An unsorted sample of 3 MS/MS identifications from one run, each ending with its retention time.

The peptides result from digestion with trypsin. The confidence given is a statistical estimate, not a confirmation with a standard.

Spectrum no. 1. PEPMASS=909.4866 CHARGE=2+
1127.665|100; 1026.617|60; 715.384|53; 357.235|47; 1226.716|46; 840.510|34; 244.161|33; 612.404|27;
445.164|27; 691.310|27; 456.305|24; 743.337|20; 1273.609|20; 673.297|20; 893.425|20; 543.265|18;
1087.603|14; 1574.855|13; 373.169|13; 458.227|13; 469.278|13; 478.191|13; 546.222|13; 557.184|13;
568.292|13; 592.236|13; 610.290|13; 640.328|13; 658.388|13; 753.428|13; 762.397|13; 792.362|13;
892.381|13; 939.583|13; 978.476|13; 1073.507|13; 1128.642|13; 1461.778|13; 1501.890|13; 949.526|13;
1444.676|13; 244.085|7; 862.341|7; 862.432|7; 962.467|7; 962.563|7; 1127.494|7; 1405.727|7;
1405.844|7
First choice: NSDQFVTSVLDGVVLPK
Probability correct: 99%
Peaks accounted for:
y2: 244.161
b4: 445.164
y4: 456.305
int(SDQF): 478.191
b5: 592.236
y6: 612.404
b6-H2O: 673.297
b6: 691.310
b7: 792.362
y8: 840.510
b8-NH3: 862.341
y9: 939.583
b9: 978.476
y10: 1026.617
b10-H2O: 1073.507
y11: 1127.665
y12: 1226.716
b14-NH3: 1444.676
b14: 1461.778
y14: 1501.890
b15: 1574.855
Elution time: 68.7 minutes

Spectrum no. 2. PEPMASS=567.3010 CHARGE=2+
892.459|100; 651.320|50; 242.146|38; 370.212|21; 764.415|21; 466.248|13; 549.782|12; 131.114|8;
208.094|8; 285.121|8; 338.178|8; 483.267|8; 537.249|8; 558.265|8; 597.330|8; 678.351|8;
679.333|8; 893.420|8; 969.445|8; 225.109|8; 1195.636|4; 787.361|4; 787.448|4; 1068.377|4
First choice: LQQLNAQYR
Probability correct: 99%
Peaks accounted for:
b2: 242.146
y2: 338.178
b3: 370.212
y3: 466.248
b5: 597.330
y5: 651.320
y6: 764.415
y7: 892.459
Elution time: 24.7 minutes

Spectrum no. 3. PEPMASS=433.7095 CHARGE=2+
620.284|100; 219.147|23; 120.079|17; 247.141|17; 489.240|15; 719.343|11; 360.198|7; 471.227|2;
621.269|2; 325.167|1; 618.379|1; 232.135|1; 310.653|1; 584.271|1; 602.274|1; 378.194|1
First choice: FVMEQGR
Probability correct: 99%
Peaks accounted for:
imm. F: 120.079
a2: 219.147
y2: 232.135
b2: 247.141
y5^2: 310.653
y3: 360.198
b3: 378.194
y4-H2O: 471.227
y4: 489.240
y5-H2O: 602.274
y5: 620.284
y6: 719.343
Elution time: 21.2 minutes